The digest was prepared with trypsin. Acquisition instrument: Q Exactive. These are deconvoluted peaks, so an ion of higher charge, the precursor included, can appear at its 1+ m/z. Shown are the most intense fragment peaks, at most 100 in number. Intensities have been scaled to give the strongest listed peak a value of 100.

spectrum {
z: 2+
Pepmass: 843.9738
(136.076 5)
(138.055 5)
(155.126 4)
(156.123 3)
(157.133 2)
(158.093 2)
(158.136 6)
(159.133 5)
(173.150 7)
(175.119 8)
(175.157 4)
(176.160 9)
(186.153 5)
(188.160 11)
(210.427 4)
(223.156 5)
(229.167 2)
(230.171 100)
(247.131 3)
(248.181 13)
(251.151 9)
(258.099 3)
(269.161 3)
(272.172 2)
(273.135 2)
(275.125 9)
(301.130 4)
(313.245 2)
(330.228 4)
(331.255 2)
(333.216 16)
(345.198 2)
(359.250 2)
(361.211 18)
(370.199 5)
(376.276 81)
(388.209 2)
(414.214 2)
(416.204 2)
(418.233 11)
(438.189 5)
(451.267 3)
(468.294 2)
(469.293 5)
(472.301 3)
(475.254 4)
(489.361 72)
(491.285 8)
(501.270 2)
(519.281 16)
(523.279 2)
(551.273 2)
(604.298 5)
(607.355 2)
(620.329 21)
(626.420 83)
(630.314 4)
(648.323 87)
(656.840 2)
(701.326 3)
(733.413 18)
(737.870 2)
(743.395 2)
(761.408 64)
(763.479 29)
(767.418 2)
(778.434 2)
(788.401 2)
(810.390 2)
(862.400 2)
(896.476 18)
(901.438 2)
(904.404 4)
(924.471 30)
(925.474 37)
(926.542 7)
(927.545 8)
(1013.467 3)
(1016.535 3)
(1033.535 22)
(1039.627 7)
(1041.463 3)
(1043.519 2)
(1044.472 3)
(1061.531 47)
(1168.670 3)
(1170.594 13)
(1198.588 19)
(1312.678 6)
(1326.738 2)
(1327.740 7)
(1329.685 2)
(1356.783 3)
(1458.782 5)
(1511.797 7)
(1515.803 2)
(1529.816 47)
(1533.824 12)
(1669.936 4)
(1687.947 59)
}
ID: (+229.16)-MGTEIYHHLK(+229.16)
Conf.: confident, 99%
Mods: a TMT 6/10/11-plex tag on the N-terminus and a TMT 6/10/11-plex tag on K10 | Formula: C71[13C]8H125N17[15N]2O19S | Explained intensity: 70% | Backbone bonds with an ion: 9 of 9
Ions assigned: 136.08 (imm(Y)); 223.16 (int(HL-CO)); 230.17 (cleaved tag); 247.13 (int(HH-CO)); 251.15 (int(HL)); 273.14 (int(YH-CO)); 275.13 (int(HH)); 301.13 (int(YH)); 333.22 (a1); 359.25 (y1-NH3); 361.21 (b1); 376.28 (y1); 388.21 (int(HHL)); 414.21 (int(IYH)); 418.23 (b2); 438.19 (int(YHH)); 489.36 (y2); 491.29 (a3); 501.27 (b3-H2O); 519.28 (b3); 551.27 (int(IYHH)); 620.33 (a4); 626.42 (y3); 630.31 (b4-H2O); 648.32 (b4); 733.41 (a5); 743.40 (b5-H2O); 761.41 (b5); 763.48 (y4); 896.48 (a6); 924.47 (b6); 926.54 (y5); 927.55 (y5 13C); 1033.54 (a7); 1039.63 (y6); 1043.52 (b7-H2O); 1061.53 (b7); 1168.67 (y7); 1170.59 (a8); 1198.59 (b8); 1326.74 (y9)